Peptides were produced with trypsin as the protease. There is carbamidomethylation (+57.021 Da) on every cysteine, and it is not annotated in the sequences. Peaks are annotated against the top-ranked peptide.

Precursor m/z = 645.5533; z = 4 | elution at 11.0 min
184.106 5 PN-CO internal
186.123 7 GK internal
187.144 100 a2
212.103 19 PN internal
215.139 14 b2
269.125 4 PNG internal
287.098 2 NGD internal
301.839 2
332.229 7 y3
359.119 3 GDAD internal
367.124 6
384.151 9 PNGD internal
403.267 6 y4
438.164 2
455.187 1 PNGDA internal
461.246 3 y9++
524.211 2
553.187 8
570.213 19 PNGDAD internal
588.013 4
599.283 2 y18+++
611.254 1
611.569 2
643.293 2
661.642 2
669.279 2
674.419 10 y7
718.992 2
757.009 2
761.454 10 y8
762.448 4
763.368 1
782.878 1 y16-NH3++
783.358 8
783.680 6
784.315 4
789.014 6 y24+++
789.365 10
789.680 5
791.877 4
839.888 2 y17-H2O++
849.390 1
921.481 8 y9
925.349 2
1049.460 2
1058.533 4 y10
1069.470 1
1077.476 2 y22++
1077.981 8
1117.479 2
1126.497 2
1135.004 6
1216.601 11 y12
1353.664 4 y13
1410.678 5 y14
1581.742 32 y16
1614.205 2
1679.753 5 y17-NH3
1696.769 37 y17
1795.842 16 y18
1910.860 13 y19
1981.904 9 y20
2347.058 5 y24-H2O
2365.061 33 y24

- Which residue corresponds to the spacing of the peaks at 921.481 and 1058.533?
  The interval measures 137.052 and matches histidine (H), residue mass 137.059.

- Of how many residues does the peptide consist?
  It has 26 residues.

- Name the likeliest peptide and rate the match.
  TIPNGDADVDGNGHGTHCSGTIAGKK [99%]

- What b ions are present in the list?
  b2.

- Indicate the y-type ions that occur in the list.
  y3, y4, y7, y8, y9, y10, y12, y13, y14, y16, y17, y18, y19, y20, y22 and y24.